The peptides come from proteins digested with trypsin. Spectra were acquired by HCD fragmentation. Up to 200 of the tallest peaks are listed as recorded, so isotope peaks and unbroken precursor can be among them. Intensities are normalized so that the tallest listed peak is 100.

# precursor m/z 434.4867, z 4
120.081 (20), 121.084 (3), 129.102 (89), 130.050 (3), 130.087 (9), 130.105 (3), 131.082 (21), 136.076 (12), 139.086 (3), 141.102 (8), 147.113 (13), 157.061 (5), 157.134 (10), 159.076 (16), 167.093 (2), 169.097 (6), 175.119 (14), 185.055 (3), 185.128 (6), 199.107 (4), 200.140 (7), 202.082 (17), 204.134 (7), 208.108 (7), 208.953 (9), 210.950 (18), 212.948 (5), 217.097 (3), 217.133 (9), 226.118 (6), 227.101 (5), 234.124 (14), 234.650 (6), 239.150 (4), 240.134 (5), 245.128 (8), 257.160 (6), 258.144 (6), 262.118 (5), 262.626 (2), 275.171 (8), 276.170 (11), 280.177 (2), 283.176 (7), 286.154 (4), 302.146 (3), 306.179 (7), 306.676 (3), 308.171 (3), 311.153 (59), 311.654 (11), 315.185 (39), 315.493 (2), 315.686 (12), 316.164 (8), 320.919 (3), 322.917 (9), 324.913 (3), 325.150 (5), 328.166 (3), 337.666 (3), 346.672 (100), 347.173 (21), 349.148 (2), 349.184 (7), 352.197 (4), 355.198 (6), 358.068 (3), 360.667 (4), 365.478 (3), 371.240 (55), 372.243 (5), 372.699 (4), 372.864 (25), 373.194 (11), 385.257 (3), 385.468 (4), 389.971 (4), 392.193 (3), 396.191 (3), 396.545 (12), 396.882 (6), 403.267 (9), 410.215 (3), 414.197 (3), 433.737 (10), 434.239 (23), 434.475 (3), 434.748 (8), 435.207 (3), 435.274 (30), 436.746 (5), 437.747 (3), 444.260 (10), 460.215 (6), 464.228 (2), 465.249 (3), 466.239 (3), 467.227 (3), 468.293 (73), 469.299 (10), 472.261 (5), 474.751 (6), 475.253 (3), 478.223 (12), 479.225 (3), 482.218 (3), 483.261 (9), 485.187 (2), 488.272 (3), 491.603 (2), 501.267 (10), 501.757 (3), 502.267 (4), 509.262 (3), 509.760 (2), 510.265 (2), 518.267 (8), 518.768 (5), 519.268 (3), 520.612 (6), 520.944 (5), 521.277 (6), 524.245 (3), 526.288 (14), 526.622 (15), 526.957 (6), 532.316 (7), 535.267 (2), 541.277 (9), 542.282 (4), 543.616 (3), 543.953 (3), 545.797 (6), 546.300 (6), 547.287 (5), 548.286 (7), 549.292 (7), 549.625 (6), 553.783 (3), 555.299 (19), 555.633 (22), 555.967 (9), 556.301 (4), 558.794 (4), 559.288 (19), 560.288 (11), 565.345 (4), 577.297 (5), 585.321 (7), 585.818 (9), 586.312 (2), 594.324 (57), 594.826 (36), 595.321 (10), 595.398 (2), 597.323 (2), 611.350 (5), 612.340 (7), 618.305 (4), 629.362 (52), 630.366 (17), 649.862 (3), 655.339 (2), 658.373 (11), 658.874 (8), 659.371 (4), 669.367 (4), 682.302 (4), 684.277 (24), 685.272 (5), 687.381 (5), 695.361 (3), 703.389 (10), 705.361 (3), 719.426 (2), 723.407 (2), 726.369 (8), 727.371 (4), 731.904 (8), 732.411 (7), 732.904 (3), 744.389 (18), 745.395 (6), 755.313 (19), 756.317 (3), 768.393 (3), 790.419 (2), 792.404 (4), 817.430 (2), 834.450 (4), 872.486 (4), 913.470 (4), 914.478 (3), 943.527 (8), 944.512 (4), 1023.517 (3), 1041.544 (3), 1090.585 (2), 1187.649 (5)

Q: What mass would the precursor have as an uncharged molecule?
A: 1733.918 Da, which is the difference m/z − 1.00728 multiplied by 4.

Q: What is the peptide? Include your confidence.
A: ASNFKPFAKDPEKQK (almost certain, 99%)

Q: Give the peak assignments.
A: 129.102 y1-H2O | 594.324 y10++ | 629.362 y5 | 315.185 y5++ | 594.826 y10++ isotope | 555.633 y14+++ isotope | 131.082 a2 | 120.081 immonium F | 559.288 PFAKD internal | 555.299 y14+++ | 744.389 y6 | 630.366 y5 isotope | 159.076 b2 | 526.622 y13+++ isotope | 526.288 y13+++ | 147.113 y1 | 315.686 y5++ isotope | 658.373 y11++ | 560.288 PFAKD internal isotope | 444.260 KPFA internal | 585.818 y10-NH3++ | 403.267 y3 | 555.967 y14+++ 2nd isotope | 130.087 y1-NH3 | 658.874 y11++ isotope | 726.369 y6-H2O | 731.904 y12++ | 245.128 a3 | 316.164 PFA internal | 275.171 y2 | 943.527 y8 | 585.321 y10-H2O++ | 548.286 b5 | 732.411 y12++ isotope | 612.340 y5-NH3 | 532.316 y4 | 306.179 y5-H2O++ | 258.144 y2-NH3 | 257.160 y2-H2O | 526.957 y13+++ 2nd isotope | 546.300 y9++ isotope | 745.395 y6 isotope | 545.797 y9++ | 355.198 PEK internal | 1187.649 y10 | 436.746 y7++ | 611.350 y5-H2O | 472.261 y8++ | 659.371 y11++ 2nd isotope | 556.301 y14+++ 3rd isotope | 872.486 y7 | 372.699 y6++ | 727.371 y6-H2O isotope | 792.404 b7 | 130.105 y1-H2O isotope | 649.862 y11-NH3++ | 306.676 y5-NH3++ | 121.084 immonium F isotope | 488.272 y12+++ | 553.783 b10++ | 385.257 y3-H2O | 1090.585 y9

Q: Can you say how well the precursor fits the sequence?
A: Calculated m/z: 434.4848; error: +4.4 ppm.